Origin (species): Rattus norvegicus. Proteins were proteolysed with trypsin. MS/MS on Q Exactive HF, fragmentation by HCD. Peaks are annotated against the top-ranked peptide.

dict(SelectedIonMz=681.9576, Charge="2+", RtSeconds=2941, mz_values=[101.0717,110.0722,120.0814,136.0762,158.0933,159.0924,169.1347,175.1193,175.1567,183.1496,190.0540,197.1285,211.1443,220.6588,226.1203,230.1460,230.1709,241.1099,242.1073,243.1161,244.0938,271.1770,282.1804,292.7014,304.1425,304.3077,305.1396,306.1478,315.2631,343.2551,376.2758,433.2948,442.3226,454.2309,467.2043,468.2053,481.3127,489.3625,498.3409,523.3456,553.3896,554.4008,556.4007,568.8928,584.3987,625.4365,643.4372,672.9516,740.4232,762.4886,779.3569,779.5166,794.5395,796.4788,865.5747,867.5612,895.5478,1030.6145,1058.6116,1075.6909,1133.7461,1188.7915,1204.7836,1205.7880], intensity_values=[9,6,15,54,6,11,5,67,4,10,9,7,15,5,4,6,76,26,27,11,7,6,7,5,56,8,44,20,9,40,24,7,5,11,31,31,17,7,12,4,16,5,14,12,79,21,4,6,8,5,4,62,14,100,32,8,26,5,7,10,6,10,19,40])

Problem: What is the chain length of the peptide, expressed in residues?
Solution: Peptide length = 10 residues.

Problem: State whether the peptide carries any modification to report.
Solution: Yes. Mods: acetylation on the N-terminus and a TMT 6/10/11-plex tag on K3.

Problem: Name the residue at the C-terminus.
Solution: R, arginine.

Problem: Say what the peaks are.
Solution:
584.40 b3
230.17 cleaved tag
175.12 y1
779.52 y7
865.57 b6
625.44 y9(2+)
481.31 y4-NH3
556.40 a3
794.54 b5
568.89 y8(2+)
498.34 y4
1188.79 b9
433.29 b6(2+)
282.18 int PLA
271.18 y2-NH3
158.09 y1-NH3
672.95 precursor-H2O(2+)
762.49 y7-NH3

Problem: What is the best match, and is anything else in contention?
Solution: [+42.0106]-ALK[+229.1629]PLAPLLR, probability 99%

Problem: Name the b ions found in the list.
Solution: b3, b5, b6 and b9.